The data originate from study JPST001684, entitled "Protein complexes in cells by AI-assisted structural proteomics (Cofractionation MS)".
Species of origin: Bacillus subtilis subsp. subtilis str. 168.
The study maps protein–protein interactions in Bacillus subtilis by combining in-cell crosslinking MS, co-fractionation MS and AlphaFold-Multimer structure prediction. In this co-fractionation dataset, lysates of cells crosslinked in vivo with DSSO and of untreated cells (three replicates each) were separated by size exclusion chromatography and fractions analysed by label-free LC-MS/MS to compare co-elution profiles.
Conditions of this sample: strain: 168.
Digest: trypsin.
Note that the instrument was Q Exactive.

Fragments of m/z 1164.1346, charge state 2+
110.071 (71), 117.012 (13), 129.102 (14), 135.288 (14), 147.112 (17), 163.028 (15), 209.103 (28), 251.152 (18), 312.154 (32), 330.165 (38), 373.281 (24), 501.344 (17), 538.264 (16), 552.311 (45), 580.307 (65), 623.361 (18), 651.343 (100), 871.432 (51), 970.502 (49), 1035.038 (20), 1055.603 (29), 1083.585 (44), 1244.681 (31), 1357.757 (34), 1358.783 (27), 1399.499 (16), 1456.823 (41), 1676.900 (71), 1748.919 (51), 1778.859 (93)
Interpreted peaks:
y1 +K 147.11
y3 +IL 373.28
y4 +Q 501.34
y11 1244.68
y12 +I 1357.76
y13 +V 1456.82
y15 +GY 1676.90
b3 +LSE 330.17
b5 +LH 580.31
b6 +A 651.34
b8 +GY 871.43
b9 +V 970.50
b10 +I 1083.59
y1-H2O 129.10
b3-H2O 312.15
a5 552.31
HA internal 209.10
immonium H 110.07
Leading candidate: LSELHAGYVISKDEVNAQILK
P(correct): 0.90
Mods: none | Chemical formula: C104H171N27O33 | Theoretical neutral mass: 2326.2533 Da | Precursor error: +0.6 ppm | Explained intensity: 70% | Bonds covered: 9 of 20 | Source protein: Uncharacterized UDP-glucosyltransferase YdhE (ydhE, O05496) | Protein positions: 330-350 | Protein's organism: Bacillus subtilis | Neutral mass: 2326.255 Da | Order taken from the database: L1-E3, L4-H5, G7-Y8, S11-A17